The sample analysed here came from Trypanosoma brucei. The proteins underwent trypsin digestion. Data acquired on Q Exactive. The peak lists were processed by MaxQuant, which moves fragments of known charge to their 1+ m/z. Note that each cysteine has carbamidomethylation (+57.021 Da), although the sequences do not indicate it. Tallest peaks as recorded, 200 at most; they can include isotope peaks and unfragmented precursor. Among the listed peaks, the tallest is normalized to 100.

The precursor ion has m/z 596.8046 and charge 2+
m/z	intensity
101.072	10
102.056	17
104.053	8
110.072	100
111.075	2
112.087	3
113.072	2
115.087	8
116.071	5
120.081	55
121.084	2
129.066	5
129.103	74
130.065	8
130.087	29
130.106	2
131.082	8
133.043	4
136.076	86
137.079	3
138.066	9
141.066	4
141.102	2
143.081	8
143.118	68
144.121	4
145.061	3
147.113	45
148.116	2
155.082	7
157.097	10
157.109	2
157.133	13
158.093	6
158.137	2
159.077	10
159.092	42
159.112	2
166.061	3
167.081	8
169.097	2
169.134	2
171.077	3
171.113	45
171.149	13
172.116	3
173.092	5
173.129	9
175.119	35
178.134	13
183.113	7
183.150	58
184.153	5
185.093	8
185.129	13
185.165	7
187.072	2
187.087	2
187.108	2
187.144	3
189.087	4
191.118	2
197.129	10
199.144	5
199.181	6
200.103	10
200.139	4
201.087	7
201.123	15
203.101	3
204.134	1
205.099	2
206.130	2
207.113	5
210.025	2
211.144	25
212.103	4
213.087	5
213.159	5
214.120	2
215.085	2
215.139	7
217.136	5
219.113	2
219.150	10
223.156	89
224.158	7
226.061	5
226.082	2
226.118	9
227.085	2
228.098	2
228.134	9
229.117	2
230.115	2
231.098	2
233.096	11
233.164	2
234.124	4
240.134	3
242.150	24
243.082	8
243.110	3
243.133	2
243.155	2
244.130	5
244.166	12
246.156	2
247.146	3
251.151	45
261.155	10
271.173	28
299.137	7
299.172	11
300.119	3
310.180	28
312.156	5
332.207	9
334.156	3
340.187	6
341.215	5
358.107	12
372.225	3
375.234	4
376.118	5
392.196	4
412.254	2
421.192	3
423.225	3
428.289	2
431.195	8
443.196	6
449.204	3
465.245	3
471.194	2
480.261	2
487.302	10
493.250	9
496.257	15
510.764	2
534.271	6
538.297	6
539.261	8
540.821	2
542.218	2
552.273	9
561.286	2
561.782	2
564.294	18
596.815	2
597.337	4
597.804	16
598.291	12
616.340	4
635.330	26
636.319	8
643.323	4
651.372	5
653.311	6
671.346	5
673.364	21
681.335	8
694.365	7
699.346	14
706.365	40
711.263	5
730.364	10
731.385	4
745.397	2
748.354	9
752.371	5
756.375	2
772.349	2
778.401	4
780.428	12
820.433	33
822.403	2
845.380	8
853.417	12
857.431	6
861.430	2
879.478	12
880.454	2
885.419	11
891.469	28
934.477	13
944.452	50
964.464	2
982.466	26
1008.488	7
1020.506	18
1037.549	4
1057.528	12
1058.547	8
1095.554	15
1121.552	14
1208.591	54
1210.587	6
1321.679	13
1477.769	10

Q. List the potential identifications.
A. {"PLETVNFMNK": "99%"}

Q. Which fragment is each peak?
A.
mz,ion
102.06,imm(E)
104.05,imm(M)
120.08,imm(F)
121.08,imm(F) isotope
129.10,y1-H2O
130.09,y1-NH3
130.11,y1-H2O isotope
147.11,y1
148.12,y1 isotope
183.15,a2
184.15,a2 isotope
211.14,b2
244.13,y2-NH3
261.16,y2
340.19,b3
392.20,y3
423.23,b4-H2O
539.26,y4
653.31,y5
752.37,y6
853.42,y7
964.46,y8-H2O
982.47,y8
1095.55,y9

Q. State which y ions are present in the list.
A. y1, y2, y3, y4, y5, y6, y7, y8 and y9.

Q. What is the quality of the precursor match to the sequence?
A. Error -1.0 ppm vs. calculated m/z 596.8052.